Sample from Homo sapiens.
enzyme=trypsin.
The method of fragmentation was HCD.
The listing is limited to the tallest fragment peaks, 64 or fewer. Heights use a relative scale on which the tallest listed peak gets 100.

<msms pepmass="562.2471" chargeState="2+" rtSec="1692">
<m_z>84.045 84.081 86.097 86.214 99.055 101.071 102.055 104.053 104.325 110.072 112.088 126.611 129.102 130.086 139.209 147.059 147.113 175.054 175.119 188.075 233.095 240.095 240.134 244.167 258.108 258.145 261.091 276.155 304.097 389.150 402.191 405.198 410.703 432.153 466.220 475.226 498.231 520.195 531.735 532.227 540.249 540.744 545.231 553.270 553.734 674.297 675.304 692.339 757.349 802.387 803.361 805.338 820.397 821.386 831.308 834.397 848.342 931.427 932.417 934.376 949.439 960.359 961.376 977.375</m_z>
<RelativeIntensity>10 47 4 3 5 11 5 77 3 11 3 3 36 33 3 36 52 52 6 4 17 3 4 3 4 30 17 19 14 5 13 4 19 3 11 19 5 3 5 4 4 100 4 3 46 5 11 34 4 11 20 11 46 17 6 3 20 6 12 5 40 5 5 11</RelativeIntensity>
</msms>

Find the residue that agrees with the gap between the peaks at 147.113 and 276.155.
Taking the difference yields 129.042, in agreement with glutamate (E), residue mass 129.043.

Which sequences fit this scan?
(+43.01)-MEQMREEK - high

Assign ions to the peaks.
y1 = 147.113, y2 = 276.155, y3 = 405.198, y5 = 692.339, y6 = 820.397, y6++ = 410.703, y7 = 949.439, y7++ = 475.226, b1 = 175.054, b2 = 304.097, b3 = 432.153, b6 = 848.342, b7 = 977.375, y1-H2O = 129.102, y1-NH3 = 130.086, y2-H2O = 258.145, y6-H2O = 802.387, y6-NH3++ = 402.191, y7-H2O = 931.427, y7-NH3 = 932.417, y7-H2O++ = 466.220, b6-NH3 = 831.308, b7-NH3 = 960.359, a1 = 147.059, p-NH3++ = 553.734, internal EQ = 258.108, internal EQM = 389.150, Imm-E-H2O = 84.045, Imm-K-NH3 = 84.081, Imm-Q = 101.071, Imm-E = 102.055, Imm-M = 104.053, Imm-R-NH3 = 112.088

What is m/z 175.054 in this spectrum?
At m/z 175.054 the ion is b1, which denotes the first residue (M), charge 1+.

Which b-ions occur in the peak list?
b1, b2, b3, b6 and b7.